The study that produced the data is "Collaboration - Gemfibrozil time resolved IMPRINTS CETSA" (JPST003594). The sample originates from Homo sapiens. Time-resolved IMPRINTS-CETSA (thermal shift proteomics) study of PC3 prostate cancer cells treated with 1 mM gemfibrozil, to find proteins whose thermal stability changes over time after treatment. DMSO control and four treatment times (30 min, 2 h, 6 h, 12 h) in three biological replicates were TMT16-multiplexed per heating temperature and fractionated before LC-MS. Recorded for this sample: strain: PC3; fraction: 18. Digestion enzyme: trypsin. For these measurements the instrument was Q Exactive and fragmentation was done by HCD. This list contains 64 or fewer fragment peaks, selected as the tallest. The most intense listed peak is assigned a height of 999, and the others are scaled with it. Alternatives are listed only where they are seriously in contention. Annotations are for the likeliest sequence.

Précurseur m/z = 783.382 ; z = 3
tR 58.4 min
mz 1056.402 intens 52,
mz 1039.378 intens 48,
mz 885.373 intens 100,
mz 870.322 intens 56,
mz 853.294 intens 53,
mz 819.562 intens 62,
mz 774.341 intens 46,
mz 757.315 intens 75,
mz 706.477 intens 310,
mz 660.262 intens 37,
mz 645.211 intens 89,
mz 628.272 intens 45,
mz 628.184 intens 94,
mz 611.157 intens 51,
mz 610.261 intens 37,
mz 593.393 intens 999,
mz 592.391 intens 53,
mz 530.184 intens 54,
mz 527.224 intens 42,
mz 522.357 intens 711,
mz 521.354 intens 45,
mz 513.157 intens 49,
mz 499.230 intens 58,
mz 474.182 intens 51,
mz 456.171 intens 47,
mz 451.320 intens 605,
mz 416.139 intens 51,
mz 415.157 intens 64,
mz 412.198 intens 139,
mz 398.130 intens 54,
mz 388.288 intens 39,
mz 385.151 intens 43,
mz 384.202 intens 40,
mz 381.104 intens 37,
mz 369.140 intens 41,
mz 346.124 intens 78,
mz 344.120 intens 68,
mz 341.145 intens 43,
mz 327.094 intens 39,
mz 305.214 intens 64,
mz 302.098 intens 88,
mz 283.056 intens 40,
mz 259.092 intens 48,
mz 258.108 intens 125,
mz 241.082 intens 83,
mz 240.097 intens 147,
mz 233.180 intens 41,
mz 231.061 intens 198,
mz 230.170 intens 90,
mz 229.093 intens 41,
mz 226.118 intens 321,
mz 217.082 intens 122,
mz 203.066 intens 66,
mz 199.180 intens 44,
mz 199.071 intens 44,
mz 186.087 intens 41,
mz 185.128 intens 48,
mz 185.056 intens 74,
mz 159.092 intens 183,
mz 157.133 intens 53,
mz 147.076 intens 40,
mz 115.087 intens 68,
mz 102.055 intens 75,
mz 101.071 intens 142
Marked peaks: y(1) at 451.320 | y(2) at 522.357 | y(3) at 593.393 | y(4) at 706.477 | y(5) at 819.562 | b(2) at 231.061 | b(3) at 302.098 | b(4) at 416.139 | b(5) at 530.184 | b(6) at 645.211 | b(8) at 870.322 | b(9) at 1056.402 | b(4)-H2O at 398.130 | b(5)-NH3 at 513.157 | b(6)-NH3 at 628.184 | b(8)-NH3 at 853.294 | b(9)-NH3 at 1039.378 | a(2) at 203.066 | int. IA-CO at 157.133 | int. IA at 185.128 | int. AN at 186.087 | int. SE-H2O at 199.071 | int. SE at 217.082 | int. PQ at 226.118 | int. NN at 229.093 | int. EQ-H2O at 240.097 | int. EE-H2O at 241.082 | int. EQ at 258.108 | int. EE at 259.092 | int. DPQ at 341.145 | int. NND at 344.120 | int. SEE at 346.124 | int. PQW at 412.198 | int. DANN at 415.157 | int. SEEQ at 474.182 | int. PQWS at 499.230 | int. DPQW at 527.224 | int. PQWSE at 628.272 | int. PQWSEE at 757.315 | immonium Q at 101.071 | immonium E at 102.055 | immonium W at 159.092 | tag ion at 305.214
What it could be:
#1 DDANNDPQWSEEQLIAAK(tmtpro), probability 99%
Elemental formula: C94[13C]7H155N25[15N]2O37 | Theoretical neutral mass: 2347.1253 Da | Bonds covered: 12 of 17 | Protein's organism: Homo sapiens | Neutral mass: 2347.124 Da